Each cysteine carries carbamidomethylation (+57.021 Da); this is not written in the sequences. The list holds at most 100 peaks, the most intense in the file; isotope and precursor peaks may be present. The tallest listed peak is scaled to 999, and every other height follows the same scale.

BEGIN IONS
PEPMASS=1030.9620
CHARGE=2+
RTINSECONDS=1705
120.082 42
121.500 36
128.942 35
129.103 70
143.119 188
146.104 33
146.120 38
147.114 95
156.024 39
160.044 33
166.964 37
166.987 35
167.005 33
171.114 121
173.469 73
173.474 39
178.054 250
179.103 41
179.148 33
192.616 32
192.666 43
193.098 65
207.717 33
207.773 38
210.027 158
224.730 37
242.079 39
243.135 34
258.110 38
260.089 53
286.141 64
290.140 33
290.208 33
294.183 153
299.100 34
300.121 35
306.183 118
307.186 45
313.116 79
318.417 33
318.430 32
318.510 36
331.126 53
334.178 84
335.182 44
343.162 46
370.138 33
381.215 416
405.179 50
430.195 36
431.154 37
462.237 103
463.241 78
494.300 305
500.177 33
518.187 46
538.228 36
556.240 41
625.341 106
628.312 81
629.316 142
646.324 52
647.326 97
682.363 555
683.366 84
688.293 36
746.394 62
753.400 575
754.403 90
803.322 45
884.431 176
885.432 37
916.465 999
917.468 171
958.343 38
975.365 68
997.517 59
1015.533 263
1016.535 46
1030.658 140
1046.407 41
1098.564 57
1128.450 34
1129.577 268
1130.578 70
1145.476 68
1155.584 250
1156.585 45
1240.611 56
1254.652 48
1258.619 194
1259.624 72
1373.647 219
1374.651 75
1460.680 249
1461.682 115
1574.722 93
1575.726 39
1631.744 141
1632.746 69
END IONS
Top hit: AVDGSGNSDENVYAGMLSFK
Probability: 99%
Molecular formula: C87H133N23O33S; Calculated monoisotopic mass: 2059.9157 Da; Mass error: -3.0 ppm; Backbone bonds with an ion: 18 of 19; Neutral mass: 2059.909 Da; Order taken from the database: A1-V2
Peak identities: 120.082 = imm. F; 129.103 = y1-H2O; 143.119 = a2; 147.114 = y1; 171.114 = b2; 242.079 = DGS-H2O internal; 260.089 = DGS internal; 286.141 = b3; 294.183 = y2; 334.178 = VYA internal; 343.162 = b4; 381.215 = y3; 430.195 = b5; 494.300 = y4; 625.341 = y5; 682.363 = y6; 683.366 = y6 iso1; 688.293 = b8; 753.400 = y7; 754.403 = y7 iso1; 803.322 = b9; 916.465 = y8; 917.468 = y8 iso1; 997.517 = y9-H2O; 1015.533 = y9; 1016.535 = y9 iso1; 1046.407 = b11; 1128.450 = b12-NH3; 1129.577 = y10; 1130.578 = y10 iso1; 1145.476 = b12; 1240.611 = y11-H2O; 1258.619 = y11; 1259.624 = y11 iso1; 1373.647 = y12; 1374.651 = y12 iso1; 1460.680 = y13; 1461.682 = y13 iso1; 1574.722 = y14; 1575.726 = y14 iso1; 1631.744 = y15; 1632.746 = y15 iso1

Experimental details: Taxon: Candidatus Kuenenia stuttgartensis. Experimental condition: run type: fraction series; strain: CSTR1; material: cell extract; extract: size exclusion fraction F3 (0.5 mL); fraction: F3. Digested with trypsin. Precursors were fragmented using HCD; instrument: Orbitrap Fusion.